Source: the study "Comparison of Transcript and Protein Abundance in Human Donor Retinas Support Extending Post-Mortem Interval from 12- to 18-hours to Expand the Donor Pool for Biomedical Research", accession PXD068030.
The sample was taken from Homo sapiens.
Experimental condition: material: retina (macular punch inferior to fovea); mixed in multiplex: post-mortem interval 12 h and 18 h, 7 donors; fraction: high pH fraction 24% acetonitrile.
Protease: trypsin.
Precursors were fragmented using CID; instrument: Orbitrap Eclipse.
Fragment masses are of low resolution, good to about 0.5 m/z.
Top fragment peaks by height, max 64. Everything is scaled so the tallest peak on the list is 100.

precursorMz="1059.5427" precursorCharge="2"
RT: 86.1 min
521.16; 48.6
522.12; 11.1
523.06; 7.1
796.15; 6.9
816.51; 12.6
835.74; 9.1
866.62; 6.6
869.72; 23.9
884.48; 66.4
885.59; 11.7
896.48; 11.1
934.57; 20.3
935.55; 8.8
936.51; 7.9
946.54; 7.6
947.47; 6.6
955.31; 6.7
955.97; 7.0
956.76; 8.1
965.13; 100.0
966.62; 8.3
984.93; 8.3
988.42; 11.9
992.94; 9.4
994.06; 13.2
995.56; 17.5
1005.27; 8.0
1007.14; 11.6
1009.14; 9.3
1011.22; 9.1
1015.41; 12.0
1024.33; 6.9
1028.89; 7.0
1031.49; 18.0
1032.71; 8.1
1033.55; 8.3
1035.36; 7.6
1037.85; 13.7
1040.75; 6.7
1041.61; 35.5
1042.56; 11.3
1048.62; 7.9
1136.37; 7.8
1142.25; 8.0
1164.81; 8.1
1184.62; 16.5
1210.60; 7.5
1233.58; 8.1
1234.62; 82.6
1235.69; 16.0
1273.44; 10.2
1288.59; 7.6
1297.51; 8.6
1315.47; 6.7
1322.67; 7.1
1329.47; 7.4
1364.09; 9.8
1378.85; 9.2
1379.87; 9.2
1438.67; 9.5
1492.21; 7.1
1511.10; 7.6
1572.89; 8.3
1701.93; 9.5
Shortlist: {"[TMTpro]-VNESSLNWPQLENIGN": "80%"}
Matched peaks:
866.62,y8-H2O
884.48,y8
885.59,y8 iso1
934.57,b6
935.55,b6 iso1
1031.49,b7-NH3
1048.62,b7
1184.62,y10
1234.62,b8
1235.69,b8 iso1
1572.89,b11
1701.93,b12